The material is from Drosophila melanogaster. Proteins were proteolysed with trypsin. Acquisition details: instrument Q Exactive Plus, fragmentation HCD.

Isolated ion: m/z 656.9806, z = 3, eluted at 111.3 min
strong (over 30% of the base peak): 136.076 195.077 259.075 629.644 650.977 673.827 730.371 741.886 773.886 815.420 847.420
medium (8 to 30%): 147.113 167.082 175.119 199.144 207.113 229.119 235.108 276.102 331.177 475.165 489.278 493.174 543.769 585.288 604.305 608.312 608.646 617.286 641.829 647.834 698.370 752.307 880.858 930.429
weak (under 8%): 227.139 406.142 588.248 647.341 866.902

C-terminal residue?
The residue is arginine (R).

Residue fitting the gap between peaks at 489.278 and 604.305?
The observed gap, 115.027, agrees with the residue mass of aspartate (D), 115.027.

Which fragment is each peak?
175.119 y1, 489.278 y4, 604.305 y5, 930.429 y8, 543.769 y9^2, 617.286 y10^2, 673.827 y11^2, 730.371 y12^2, 773.886 y13^2, 847.420 y14^2, 276.102 b2, 585.288 y10-CH4SO^2, 641.829 y11-CH4SO^2, 698.370 y12-CH4SO^2, 741.886 y13-CH4SO^2, 815.420 y14-CH4SO^2, 259.075 b2-NH3, 406.142 b3-NH3, 493.174 b4-NH3, 650.977 precursor-H2O^3, 207.113 int FS-CO, 235.108 int FS

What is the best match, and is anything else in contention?
QM[Oxidation]FSLLM[Oxidation]RPNDDSQVR, 99%

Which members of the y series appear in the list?
y1, y4, y5, y8, y9, y10, y11, y12, y13 and y14.

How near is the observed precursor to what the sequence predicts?
The m/z should be 656.9804 in theory, so the error is +0.3 ppm.

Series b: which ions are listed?
b2.

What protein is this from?
DNA-directed RNA polymerase subunit (CG17209-RC, I0EZ84), residues 625 to 640; number of other genes with the same peptide: 3.